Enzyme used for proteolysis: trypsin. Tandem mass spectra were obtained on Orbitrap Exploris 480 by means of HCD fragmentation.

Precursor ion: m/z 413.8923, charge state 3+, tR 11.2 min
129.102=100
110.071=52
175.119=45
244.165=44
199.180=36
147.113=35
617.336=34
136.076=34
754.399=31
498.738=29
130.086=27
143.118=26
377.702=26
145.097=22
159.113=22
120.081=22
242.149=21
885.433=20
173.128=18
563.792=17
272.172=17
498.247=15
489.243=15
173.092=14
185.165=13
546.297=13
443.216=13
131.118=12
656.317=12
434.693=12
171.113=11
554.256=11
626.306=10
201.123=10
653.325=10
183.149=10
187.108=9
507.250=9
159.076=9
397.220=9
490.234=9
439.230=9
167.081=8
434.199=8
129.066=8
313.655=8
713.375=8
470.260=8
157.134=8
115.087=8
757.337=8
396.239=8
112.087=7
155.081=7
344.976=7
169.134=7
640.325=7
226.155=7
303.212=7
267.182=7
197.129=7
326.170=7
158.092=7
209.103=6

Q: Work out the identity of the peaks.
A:
110.071,H immonium
112.087,R-NH3 immonium
129.102,y1-H2O
130.086,y1-NH3
147.113,y1
199.180,a2
303.212,y2
377.702,y6++
443.216,y7++
498.247,y8-H2O++
498.738,y8-NH3++
507.250,y8++
546.297,y4
563.792,y9++
617.336,y5
754.399,y6
885.433,y7

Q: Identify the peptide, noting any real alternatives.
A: LLQMHANERK
Probability: 0.99

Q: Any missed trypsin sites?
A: 1; cleavage was missed after R9.